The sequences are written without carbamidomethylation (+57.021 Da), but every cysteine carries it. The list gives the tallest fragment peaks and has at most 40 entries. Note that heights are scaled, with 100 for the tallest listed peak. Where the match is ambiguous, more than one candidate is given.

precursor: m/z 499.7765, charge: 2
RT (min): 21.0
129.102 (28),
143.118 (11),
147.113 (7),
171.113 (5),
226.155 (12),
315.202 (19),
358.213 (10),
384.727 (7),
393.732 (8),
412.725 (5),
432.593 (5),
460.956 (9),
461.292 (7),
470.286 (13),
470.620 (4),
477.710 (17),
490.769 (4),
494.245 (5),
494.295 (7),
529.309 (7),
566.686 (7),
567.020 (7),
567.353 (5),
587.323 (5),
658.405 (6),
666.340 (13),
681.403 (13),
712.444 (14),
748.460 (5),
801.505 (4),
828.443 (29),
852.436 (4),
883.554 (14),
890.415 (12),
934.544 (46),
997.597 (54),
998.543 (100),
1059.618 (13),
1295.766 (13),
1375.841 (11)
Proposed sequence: GLM[+15.9949]TKHPAK [secure, 99%]
Molecular formula: C43H75N13O12S
Error: +0.6 ppm
Share of listed intensity explained: 41%
Backbone bonds with an ion: 4 of 8
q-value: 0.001
Source protein: Protein kinase C alpha type (PRKCA, P17252)
Residues: 571-579
Species: Homo sapiens
Neutral mass: 997.538 Da
Fragment ions:
ion	m/z
y1-18	129.10
a2	143.12
y1	147.11
b2	171.11
y3	315.20
parent-18^2	490.77
b6-18	666.34
y6	681.40
y7	828.44
b8	852.44
parent	998.54

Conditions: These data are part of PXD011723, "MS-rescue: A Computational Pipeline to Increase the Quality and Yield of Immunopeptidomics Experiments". organism=Homo sapiens. Immunopeptidomics of the Jurkat T-cell leukemia line, in which HLA class I peptides were isolated after cell lysis with different detergents at concentrations above or below their critical micelle concentration. The data serve to test a computational pipeline that refines peptide-spectrum assignment using the HLA allele binding specificities of the cell line. The sample: strain: Jurkat; material: cells; health: T-cell acute lymphoblastic leukemia; treatment: lysis with sodium deoxycholate; dose: 0.25% (w/v); extract: HLA class I immunoprecipitation (W6/32); fraction: pooled even fractions. No protease was used to prepare these peptides. The measurements were made on Orbitrap Fusion Lumos.